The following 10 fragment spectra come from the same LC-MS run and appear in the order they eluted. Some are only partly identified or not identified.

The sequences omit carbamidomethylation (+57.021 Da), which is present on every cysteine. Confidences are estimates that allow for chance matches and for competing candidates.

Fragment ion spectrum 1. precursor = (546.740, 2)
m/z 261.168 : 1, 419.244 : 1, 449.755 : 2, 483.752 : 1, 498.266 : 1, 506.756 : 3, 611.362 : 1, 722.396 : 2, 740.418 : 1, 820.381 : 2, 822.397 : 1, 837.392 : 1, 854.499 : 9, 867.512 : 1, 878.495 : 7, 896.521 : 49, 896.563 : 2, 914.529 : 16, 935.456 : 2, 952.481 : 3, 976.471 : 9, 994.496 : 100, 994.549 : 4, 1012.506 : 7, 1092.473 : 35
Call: S[Phospho]RSAS[Phospho]LRR
Posterior probability: 35%
Alternatives: S[Phospho]RS[Phospho]ASLRR (20%); SRS[Phospho]AS[Phospho]LRR (5%)
The doubt is over which residue is modified.
Ions assigned for the leading candidate: 820.381 b7-H3PO4, 1092.473 p

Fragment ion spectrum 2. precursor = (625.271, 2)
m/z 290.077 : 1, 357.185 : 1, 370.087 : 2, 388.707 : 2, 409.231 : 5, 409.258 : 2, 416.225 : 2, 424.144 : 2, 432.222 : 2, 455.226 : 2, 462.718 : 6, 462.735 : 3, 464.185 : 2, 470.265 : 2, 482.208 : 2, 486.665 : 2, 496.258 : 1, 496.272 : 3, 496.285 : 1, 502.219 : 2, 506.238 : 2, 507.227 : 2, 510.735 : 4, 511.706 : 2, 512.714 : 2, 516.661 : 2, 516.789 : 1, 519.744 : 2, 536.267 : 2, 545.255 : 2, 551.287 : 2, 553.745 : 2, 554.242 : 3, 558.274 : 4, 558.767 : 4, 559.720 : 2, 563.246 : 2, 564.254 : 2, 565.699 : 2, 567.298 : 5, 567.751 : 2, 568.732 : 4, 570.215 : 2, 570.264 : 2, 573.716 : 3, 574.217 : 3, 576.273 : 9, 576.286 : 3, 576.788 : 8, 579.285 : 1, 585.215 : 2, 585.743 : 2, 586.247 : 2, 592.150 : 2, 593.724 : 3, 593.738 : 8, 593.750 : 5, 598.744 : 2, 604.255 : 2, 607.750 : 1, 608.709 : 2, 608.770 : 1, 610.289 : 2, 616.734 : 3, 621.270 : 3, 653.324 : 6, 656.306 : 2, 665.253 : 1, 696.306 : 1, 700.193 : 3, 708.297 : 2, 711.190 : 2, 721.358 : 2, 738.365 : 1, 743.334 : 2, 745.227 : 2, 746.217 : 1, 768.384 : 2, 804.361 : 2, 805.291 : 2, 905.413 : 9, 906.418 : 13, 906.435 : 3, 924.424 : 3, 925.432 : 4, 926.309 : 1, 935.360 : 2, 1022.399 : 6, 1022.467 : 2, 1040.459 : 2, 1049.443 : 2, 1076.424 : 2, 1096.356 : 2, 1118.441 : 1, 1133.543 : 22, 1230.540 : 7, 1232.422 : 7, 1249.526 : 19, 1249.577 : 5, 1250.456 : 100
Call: LNSS[Phospho]NSASPHR
Posterior probability: 55%
Alternatives: LNSSNS[Phospho]ASPHR (20%); LNS[Phospho]SNSASPHR (15%)
The doubt is over which residue is modified.
Taxon: Homo sapiens
Ions assigned for the leading candidate: 409.231 y3, 496.258 y4, 567.298 y5, 768.384 y7, 935.360 y8, 1022.399 y9, 511.706 y9^2, 568.732 y10^2, 924.424 y9-H3PO4, 462.718 y9-H3PO4^2, 1118.441 y10-H2O, 519.744 y10-H3PO4^2, 559.720 y10-H2O^2, 656.306 b7-H3PO4, 743.334 b8-H3PO4, 576.286 p-H3PO4^2, 1249.526 p

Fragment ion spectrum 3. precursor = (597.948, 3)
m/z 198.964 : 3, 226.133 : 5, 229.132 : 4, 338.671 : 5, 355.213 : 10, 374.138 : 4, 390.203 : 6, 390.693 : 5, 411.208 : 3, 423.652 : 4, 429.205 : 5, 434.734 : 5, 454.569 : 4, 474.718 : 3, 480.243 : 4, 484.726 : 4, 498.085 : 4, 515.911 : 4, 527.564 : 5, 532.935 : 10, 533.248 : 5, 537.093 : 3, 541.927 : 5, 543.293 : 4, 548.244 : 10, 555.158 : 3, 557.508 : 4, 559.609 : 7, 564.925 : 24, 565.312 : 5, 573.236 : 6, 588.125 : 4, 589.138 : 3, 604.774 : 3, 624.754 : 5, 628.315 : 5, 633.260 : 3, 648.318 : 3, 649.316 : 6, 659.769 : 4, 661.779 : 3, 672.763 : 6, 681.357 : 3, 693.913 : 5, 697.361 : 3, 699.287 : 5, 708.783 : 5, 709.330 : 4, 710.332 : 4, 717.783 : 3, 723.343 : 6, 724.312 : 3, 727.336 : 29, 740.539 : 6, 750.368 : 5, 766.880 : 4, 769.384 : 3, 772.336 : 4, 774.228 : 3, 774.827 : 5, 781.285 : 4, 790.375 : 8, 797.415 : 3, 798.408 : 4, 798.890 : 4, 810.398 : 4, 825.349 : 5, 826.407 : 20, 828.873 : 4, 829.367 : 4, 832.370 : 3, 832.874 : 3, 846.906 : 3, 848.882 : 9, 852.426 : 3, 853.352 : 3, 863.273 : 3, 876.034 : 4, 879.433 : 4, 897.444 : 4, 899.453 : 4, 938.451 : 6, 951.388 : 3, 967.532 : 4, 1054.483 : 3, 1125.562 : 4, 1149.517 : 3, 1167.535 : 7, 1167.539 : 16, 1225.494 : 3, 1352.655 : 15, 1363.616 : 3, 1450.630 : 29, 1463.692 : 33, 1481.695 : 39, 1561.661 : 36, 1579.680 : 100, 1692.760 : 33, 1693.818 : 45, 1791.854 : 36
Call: VIEGKNS[Phospho]SAVEQDHAK
Posterior probability: 60%
Alternatives: VIEGKNSS[Phospho]AVEQDHAK (35%)
The doubt is over which residue is modified.
Taxon: Homo sapiens
Ions assigned for the leading candidate: 355.213 y3, 727.336 y6, 826.407 y7, 897.444 y8, 633.260 y11^2, 1450.630 y13, 1579.680 y14, 1692.760 y15, 564.925 y15^3, 533.248 b10^2, 709.330 y6-H2O, 879.433 y8-H2O, 1167.539 y11-H3PO4, 624.754 y11-NH3^2, 648.318 y12-H3PO4^2, 1352.655 y13-H3PO4, 1481.695 y14-H3PO4, 1561.661 y14-H2O, 797.415 b8-H3PO4, 434.734 b9-H3PO4^2, 474.718 b9-H2O^2, 967.532 b10-H3PO4

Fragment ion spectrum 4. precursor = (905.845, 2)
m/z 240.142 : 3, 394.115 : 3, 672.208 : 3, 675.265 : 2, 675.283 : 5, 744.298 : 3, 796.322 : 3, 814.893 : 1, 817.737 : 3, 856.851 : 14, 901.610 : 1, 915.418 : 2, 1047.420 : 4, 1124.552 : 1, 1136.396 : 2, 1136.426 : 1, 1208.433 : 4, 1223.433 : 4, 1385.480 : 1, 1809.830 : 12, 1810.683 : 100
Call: TPTCQSSTDCSPY[Phospho]AR
Posterior probability: 30%
Alternatives: TPTCQSSTDCS[Phospho]PYAR (15%); TPTCQSS[Phospho]TDCSPYAR (5%)
The doubt is over which residue is modified.
Ions assigned for the leading candidate: 1136.396 y9, 1223.433 y10, 675.283 b6, 744.298 b7-H2O, 1208.433 b11-NH3, 856.851 p-H3PO4^2, 1810.683 p

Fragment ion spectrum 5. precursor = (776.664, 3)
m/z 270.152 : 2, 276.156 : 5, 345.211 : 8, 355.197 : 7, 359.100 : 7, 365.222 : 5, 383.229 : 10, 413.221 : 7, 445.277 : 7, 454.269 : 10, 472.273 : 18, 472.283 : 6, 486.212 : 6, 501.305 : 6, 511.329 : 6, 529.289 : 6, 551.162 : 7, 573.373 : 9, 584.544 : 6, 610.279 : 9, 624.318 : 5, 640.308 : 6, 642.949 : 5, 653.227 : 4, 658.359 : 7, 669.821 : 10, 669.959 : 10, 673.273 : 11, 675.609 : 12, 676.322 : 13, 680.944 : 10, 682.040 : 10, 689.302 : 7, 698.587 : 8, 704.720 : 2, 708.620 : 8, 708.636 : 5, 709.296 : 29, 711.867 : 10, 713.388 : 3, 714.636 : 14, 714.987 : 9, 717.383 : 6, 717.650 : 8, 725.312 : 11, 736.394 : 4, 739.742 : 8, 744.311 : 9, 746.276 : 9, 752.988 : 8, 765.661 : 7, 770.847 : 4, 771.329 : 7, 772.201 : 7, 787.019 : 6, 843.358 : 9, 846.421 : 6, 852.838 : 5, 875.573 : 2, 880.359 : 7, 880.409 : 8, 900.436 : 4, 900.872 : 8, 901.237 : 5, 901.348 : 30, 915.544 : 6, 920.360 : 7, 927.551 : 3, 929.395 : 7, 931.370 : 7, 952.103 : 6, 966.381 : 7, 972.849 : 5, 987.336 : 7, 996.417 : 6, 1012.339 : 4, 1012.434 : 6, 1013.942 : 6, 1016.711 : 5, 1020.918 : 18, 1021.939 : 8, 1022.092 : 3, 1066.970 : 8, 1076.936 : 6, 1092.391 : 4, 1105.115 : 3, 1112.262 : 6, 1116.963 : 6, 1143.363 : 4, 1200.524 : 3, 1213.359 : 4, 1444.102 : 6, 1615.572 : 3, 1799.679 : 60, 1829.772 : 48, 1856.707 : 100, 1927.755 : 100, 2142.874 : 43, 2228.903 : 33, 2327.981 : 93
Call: VSTLAGPSS[Phospho]DDENEEESKPEK
Posterior probability: 70%
Alternatives: VSTLAGPS[Phospho]SDDENEEESKPEK (30%)
The doubt is over which residue is modified.
Taxon: Homo sapiens
Ions assigned for the leading candidate: 276.156 y2, 501.305 y4, 717.383 y6, 846.421 y7, 1615.572 y13, 1799.679 y15, 1856.707 y16, 1927.755 y17, 1020.918 y18^2, 680.944 y18^3, 2228.903 y20, 472.273 b5, 529.289 b6, 713.388 b8, 355.197 y3-H2O, 1200.524 y10-H2O, 920.360 y16-NH3^2, 1829.772 y17-H3PO4, 383.229 b4-H2O, 454.269 b5-H2O, 929.395 b18-H3PO4^2, 2327.981 p

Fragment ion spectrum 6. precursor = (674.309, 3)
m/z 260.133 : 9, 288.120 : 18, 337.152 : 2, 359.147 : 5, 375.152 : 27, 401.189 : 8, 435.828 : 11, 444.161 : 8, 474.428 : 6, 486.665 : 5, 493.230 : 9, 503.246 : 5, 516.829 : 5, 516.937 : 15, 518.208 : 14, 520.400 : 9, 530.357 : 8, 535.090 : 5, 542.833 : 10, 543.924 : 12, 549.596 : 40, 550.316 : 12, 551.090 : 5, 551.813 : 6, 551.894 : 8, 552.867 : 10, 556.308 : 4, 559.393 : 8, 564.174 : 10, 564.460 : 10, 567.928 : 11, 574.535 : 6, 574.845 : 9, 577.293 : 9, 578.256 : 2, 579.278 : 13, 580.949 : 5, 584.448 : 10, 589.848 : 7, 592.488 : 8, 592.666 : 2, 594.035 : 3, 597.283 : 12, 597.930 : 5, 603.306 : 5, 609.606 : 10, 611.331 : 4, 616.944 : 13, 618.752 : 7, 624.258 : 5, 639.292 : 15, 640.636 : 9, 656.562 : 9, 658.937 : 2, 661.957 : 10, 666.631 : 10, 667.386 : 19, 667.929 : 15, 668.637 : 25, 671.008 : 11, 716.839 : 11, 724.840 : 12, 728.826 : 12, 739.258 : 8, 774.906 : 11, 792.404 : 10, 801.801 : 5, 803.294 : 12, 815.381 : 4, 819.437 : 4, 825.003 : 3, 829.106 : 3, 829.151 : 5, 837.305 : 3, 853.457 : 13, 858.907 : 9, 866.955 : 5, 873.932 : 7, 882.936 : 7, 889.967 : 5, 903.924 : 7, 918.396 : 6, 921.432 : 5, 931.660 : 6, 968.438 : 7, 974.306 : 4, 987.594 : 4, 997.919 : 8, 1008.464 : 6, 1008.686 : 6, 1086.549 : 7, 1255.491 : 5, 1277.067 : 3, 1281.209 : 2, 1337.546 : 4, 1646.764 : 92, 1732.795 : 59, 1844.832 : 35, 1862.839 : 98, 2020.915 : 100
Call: SAESPTS[Phospho]PVTSETGSTFKK
Posterior probability: 45%
Alternatives: SAESPTSPVTS[Phospho]ETGSTFKK (15%); SAESPTSPVTSET[Phospho]GSTFKK (15%); SAESPTSPVT[Phospho]SETGSTFKK (10%)
The doubt is over which residue is modified.
Taxon: Homo sapiens
Ions assigned for the leading candidate: 667.386 y6, 724.840 y13^2, 1646.764 y15, 1862.839 y17, 288.120 b3, 375.152 b4, 837.305 b8, 774.906 y15-H3PO4^2, 815.381 y15-NH3^2, 1844.832 y17-H2O, 882.936 y17-H3PO4^2, 668.637 p-NH3^3, 2020.915 p

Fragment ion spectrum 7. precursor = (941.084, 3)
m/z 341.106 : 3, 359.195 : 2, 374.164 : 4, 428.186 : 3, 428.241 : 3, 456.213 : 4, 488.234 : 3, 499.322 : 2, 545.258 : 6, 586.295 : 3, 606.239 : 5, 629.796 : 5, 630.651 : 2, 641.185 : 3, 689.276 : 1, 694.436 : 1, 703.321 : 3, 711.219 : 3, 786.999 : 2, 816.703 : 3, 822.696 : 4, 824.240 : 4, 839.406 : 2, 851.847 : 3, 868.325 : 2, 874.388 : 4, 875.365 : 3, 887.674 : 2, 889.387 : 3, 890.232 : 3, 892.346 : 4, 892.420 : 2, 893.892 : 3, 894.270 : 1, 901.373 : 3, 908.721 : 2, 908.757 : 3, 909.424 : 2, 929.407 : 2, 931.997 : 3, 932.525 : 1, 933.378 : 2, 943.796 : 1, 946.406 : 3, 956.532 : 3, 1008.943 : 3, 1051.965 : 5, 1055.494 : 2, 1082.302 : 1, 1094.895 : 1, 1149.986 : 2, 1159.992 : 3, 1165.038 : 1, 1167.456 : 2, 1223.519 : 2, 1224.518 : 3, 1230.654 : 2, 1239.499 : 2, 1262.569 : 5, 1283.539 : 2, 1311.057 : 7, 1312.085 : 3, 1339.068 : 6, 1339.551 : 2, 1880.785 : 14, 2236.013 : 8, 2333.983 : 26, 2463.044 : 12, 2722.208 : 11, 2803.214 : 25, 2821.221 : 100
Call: VTGTEGSSSTLVDY[Phospho]TSTSSTGGS[Phospho]PVRK
Posterior probability: 35%
Alternatives: VTGTEGSSSTLVDYTS[Phospho]TSSTGGS[Phospho]PVRK (10%); VTGTEGSSSTLVDYT[Phospho]STSSTGGS[Phospho]PVRK (10%); VTGTEGSSSTLVDYTST[Phospho]SSTGGS[Phospho]PVRK (5%)
The doubt is over which residue is modified.
Ions assigned for the leading candidate: 1055.494 y10, 851.847 y15^2, 901.373 y16^2, 1051.965 y19^2, 2333.983 y22, 2463.044 y23, 1311.057 y25^2, 359.195 b4, 488.234 b5, 545.258 b6, 2236.013 y22-H3PO4, 1223.519 y23-NH3^2, 889.387 b10-H2O, 2821.221 p

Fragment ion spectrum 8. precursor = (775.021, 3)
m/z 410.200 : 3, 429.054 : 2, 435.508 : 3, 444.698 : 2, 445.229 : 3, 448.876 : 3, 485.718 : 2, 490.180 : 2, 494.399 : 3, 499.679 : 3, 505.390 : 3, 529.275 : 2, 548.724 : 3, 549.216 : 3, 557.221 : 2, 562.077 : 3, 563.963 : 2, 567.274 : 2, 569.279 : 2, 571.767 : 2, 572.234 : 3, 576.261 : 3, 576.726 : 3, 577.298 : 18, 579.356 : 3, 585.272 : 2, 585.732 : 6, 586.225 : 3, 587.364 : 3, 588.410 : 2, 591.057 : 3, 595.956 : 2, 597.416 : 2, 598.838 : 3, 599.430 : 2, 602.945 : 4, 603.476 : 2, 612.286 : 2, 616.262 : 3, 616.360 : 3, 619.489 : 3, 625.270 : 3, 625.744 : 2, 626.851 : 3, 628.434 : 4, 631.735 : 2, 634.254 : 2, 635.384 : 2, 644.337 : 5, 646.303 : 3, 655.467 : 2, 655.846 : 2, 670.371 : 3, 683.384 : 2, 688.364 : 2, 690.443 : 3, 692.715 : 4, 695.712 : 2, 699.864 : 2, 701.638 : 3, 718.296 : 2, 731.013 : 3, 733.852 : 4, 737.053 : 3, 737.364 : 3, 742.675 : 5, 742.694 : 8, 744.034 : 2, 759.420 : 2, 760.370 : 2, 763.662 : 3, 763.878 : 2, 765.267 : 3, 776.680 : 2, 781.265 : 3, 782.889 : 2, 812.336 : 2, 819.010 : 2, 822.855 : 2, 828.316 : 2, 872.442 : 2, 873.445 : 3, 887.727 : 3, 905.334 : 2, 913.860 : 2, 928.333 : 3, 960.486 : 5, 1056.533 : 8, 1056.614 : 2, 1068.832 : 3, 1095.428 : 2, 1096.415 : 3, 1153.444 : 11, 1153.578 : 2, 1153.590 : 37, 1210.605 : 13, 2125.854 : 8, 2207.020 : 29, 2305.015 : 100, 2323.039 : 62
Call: QLS[Phospho]HDHESVGPPSLDAQPNSK
Posterior probability: 85%
Alternatives: nothing close
Elemental formula: C94H148N29O38P; Taxon: Homo sapiens
Ions assigned: 644.337 y6, 872.442 y8, 1056.533 y10, 1153.590 y11, 577.298 y11^2, 1210.605 y12, 557.221 b9^2, 585.732 b10^2, 634.254 b11^2, 781.265 b6-NH3, 1095.428 b9-H2O, 1096.415 b9-NH3, 1153.444 b10-NH3, 576.726 b10-H2O^2, 585.272 b11-H3PO4^2, 625.744 b11-NH3^2, 733.852 b14-H3PO4^2, 2323.039 p

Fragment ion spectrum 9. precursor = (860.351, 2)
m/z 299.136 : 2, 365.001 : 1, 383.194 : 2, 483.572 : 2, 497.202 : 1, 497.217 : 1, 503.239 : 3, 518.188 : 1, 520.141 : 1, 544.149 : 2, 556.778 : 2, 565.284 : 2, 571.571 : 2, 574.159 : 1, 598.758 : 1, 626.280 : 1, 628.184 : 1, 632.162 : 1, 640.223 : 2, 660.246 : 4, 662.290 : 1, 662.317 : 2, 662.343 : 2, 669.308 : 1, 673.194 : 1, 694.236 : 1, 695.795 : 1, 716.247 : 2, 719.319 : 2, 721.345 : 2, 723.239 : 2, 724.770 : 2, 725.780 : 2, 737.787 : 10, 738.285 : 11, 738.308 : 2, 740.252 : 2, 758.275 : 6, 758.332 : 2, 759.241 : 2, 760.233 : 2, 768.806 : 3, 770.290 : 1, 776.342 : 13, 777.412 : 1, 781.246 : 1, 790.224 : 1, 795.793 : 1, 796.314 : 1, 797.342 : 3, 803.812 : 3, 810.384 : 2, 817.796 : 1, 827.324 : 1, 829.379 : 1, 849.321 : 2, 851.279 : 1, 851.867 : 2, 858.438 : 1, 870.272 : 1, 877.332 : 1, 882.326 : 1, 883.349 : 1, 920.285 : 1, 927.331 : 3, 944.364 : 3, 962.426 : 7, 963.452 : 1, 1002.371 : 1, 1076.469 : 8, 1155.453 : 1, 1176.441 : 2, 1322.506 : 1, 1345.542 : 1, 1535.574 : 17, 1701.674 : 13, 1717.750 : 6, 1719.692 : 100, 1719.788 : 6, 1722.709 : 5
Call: LASEY[Phospho]NWGGPESSDK
Posterior probability: 99%
Alternatives: nothing close
Elemental formula: C71H103N18O30P; Taxon: Homo sapiens
Ions assigned: 662.290 y6, 719.319 y7, 776.342 y8, 962.426 y9, 1076.469 y10, 660.246 y11^2, 724.770 y12^2, 1535.574 y13, 803.812 y14^2, 758.275 b6, 944.364 b7, 1155.453 b10, 758.332 y8-H2O, 716.247 y12-NH3^2, 383.194 b4-H2O, 740.252 b6-H2O, 927.331 b7-NH3, 1719.692 p, 574.159 internal SEY[Phospho]N

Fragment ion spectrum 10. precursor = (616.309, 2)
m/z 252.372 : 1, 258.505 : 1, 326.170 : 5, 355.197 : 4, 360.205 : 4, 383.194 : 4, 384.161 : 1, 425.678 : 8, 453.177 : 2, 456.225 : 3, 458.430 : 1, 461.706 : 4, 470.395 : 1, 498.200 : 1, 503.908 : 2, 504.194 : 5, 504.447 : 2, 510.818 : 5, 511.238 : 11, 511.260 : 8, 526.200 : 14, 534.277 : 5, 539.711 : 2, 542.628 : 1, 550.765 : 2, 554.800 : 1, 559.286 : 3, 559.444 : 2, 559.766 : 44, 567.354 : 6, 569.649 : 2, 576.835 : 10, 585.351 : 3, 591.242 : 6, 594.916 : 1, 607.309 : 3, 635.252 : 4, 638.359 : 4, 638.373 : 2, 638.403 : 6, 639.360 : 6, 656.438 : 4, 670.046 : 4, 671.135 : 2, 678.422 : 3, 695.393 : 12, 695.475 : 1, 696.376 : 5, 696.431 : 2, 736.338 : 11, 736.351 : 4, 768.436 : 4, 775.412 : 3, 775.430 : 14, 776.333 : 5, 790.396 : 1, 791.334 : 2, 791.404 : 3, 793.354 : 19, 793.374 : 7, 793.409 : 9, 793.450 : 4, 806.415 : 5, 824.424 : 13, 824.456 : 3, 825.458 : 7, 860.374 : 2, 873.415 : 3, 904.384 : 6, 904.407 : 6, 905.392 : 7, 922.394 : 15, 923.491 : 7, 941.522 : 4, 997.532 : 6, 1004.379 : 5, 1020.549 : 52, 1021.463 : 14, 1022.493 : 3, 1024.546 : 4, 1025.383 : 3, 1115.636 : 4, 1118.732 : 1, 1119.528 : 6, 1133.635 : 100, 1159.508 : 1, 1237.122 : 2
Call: IPVEGPLS[Phospho]PSR
Posterior probability: 60%
Alternatives: IPVEGPLSPS[Phospho]R (40%)
The doubt is over which residue is modified.
Taxon: Homo sapiens
Ions assigned for the leading candidate: 526.200 y4, 736.338 y6, 793.354 y7, 922.394 y8, 461.706 y8^2, 1021.463 y9, 511.238 y9^2, 559.766 y10^2, 873.415 b8, 638.359 y6-H3PO4, 695.393 y7-H3PO4, 776.333 y7-NH3, 824.424 y8-H3PO4, 904.384 y8-H2O, 905.392 y8-NH3, 923.491 y9-H3PO4, 1020.549 y10-H3PO4, 550.765 y10-H2O^2, 775.430 b8-H3PO4, 607.309 p-H2O^2, 326.170 internal PVE, 383.194 internal PVEG

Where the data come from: Sample from Homo sapiens. Sample conditions: strain: HEK293T; material: cell lysate; extract: TiO2 phosphopeptide enrichment. The protease used was trypsin.